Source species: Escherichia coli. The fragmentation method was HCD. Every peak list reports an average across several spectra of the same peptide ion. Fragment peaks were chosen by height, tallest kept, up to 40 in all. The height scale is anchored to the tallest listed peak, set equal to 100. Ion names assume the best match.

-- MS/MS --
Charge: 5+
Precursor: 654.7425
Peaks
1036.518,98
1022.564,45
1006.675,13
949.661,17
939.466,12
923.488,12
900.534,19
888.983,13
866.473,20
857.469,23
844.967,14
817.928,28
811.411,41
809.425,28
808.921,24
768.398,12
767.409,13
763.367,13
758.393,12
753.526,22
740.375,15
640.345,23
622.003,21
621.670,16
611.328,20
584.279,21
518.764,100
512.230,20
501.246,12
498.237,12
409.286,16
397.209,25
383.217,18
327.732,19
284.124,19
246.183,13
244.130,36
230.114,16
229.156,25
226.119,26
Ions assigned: 383.217 -> y3, 498.237 -> y4, 611.328 -> y5, 740.375 -> y6, 811.411 -> y7, 939.466 -> y8, 1036.518 -> y9, 518.764 -> y9 2+, 584.279 -> y10 2+, 923.488 -> b8, 1022.564 -> b9, 767.409 -> b14 2+, 817.928 -> b15 2+, 758.393 -> b14-H2O 2+, 808.921 -> b15-H2O 2+, 809.425 -> b15-NH3 2+, 226.119 -> internal PQ, 397.209 -> internal PLAD, 512.230 -> internal PLADD
Rank 1: TSHEINKIVPLADDTILELMPQAEIDAHR
Conf.: 90%
Calculated mass: 3268.6762 Da
Matched intensity: 60%
Backbone bonds with an ion: 12 of 28
Residues whose order the peaks leave open: T1-I8, P10-D14, I16-L19, A27-R29